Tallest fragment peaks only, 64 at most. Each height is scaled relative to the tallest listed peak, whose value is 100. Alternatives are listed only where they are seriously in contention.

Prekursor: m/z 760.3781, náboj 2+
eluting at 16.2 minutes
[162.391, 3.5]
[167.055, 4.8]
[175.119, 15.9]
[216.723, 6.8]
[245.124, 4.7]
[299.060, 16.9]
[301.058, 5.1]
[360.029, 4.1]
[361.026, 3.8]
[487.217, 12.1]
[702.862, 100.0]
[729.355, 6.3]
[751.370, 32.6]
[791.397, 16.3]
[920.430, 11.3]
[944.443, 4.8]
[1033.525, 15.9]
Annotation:
* 175.12 = y1+
* 245.12 = y2-NH3+
* 702.86 = y13++
* 729.36 = b6+
* 751.37 = prec-H2O++
* 791.40 = y8+
* 920.43 = y9+
* 944.44 = b9+
* 1033.53 = y10+
Best candidate: DSQRLESGAVTNSR [0.90]
Theoretical neutral mass: 1518.7386 Da | Taxon: Frankia alni | Precursor neutral mass: 1518.742 Da

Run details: Organism(s): Frankia alni ACN14a. Sample details: strain: ACN14a. Protein cleavage by trypsin. Instrument: Q Exactive.